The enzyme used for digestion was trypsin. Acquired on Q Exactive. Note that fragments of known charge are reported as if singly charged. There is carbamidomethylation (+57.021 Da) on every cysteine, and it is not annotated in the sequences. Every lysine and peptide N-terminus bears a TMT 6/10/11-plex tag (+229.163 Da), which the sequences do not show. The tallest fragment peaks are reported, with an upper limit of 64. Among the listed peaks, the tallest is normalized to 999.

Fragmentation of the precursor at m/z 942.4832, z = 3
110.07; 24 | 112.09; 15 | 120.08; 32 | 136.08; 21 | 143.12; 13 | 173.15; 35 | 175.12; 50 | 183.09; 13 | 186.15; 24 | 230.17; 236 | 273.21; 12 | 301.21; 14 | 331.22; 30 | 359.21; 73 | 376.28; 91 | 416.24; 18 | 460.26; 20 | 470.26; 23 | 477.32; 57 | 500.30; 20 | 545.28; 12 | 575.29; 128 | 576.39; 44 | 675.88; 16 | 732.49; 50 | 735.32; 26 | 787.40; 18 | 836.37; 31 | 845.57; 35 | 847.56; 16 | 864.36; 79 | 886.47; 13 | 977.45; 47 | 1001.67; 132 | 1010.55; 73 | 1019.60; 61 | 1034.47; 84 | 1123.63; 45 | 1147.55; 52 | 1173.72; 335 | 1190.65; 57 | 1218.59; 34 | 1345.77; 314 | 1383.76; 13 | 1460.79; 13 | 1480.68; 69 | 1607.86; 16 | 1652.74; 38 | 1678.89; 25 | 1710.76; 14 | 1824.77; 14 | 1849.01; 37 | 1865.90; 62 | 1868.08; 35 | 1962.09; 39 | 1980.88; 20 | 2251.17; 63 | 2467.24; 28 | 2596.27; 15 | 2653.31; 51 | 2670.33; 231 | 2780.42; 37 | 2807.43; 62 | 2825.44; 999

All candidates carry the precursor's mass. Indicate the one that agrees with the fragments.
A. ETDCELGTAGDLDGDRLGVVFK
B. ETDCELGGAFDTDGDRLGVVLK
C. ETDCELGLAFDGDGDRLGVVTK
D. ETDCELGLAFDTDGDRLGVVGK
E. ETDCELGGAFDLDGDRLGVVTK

Choice C (ETDCELGLAFDGDGDRLGVVTK).

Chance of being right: 99%
Assignments: {"immonium R-NH3": 112.09, "immonium F": 120.08, "intact tag": 230.17, "a1": 331.22, "b1": 359.21, "y1": 376.28, "b2": 460.26, "y2": 477.32, "b3": 575.29, "y3": 576.39, "y5": 732.49, "b4": 735.32, "a5": 836.37, "y6": 845.57, "b5": 864.36, "b6": 977.45, "y7": 1001.67, "b7": 1034.47, "b8": 1147.55, "y9": 1173.72, "b9": 1218.59, "y11": 1345.77, "y12": 1460.79, "b11": 1480.68, "y13": 1607.86, "b13": 1652.74, "y14": 1678.89, "b15": 1824.77, "y16": 1849.01, "y17": 1962.09, "b16": 1980.88, "y19": 2251.17, "y21": 2467.24, "prec": 2825.44}